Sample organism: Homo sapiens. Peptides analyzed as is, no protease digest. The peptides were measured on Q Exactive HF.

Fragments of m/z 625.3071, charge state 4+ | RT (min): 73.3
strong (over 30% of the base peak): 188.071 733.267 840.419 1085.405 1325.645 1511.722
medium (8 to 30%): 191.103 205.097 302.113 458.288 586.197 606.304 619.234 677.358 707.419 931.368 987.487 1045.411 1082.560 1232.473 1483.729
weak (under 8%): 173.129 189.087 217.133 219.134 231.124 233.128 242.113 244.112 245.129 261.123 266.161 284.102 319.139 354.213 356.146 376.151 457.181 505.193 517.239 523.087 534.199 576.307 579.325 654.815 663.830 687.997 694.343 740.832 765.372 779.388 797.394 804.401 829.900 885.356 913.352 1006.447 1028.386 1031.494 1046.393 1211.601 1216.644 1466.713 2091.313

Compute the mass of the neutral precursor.
Take the m/z, subtract 1.00728, multiply what remains by 4, and you get 2497.199 Da.

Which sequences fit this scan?
* KHKELAPYDENWFYTRAASTA - near certain

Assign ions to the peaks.
191.103 y2
576.307 y6
677.358 y7
840.419 y8
987.487 y9
266.161 b2
707.419 b6
354.213 b6++
1082.560 b9
1211.601 b10
606.304 b10++
1325.645 b11
1511.722 b12
829.900 b13++
654.815 b11-NH3++
1031.494 b16-NH3++
1483.729 a12
189.087 internal-ST
233.128 internal-PY-CO
261.123 internal-PY
376.151 internal-PYD
505.193 internal-PYDE
619.234 internal-PYDEN

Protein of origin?
Small ribosomal subunit protein eS19 (RPS19, P39019), residues 41 to 61.

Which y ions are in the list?
y2, y6, y7, y8 and y9.

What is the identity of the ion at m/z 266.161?
m/z 266.161 is labelled b2, which refers to the first 2 residues (KH), charge 1+.